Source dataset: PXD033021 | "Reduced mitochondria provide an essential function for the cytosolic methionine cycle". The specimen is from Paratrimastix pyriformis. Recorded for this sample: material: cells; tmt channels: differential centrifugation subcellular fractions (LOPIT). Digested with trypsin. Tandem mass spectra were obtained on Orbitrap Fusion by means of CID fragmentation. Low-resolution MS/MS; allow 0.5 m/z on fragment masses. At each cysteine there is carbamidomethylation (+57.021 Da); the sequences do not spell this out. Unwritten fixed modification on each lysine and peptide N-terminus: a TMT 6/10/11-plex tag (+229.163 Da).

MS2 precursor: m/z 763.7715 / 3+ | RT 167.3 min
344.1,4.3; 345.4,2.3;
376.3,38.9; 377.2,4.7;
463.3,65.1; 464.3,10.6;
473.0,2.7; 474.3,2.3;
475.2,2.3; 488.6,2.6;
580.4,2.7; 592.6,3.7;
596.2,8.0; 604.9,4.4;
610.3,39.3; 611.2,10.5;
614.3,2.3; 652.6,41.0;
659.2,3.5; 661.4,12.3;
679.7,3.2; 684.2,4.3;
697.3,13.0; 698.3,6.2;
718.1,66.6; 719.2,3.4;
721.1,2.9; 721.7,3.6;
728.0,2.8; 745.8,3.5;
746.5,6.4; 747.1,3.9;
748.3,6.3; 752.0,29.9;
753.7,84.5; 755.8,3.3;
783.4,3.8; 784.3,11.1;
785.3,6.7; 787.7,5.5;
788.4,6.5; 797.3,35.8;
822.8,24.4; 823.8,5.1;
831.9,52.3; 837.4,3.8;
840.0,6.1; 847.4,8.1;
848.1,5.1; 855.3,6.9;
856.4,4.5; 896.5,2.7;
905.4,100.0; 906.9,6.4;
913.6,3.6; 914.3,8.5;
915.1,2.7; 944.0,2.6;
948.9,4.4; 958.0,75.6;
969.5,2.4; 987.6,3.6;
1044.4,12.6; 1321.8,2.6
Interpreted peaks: 376.3 [y1 +K] | 463.3 [y2 +S] | 610.3 [y3 +F] | 697.3 [y4 +S] | 784.3 [y5 +S] | 855.3 [y6 +A] | 721.7 [y11++] | 474.3 [b2 +IM] | 847.4 [b5 +PLY] | 604.9 [b8++ +PYT] | 661.4 [b9++ +I] | 718.1 [b10++ +I] | 753.7 [b11++ +A] | 797.3 [b12++ +S] | 914.3 [b14++ +SF] | 958.0 [b15++ +S] | 837.4 [y6-H2O] | 652.6 [b9-H2O++] | 596.2 [b8-H2O++ or b8-NH3++] | 377.2 [y1 M+1] | 464.3 [y2 M+1] | 611.2 [y3 M+1] | 698.3 [y4 M+1] | 785.3 [y5 M+1] | 856.4 [y6 M+1]
Candidates:
#1 IMPLYPYTIIASSFSK (0.99)
Modified residues: only the fixed ones; Theoretical neutral mass: 2288.2896 Da; Bonds covered: 10 of 15; Measured neutral mass: 2288.293 Da; Termini: one end was not made by the enzyme; Order taken from the database: I1-M2, P3-Y5, P6-T8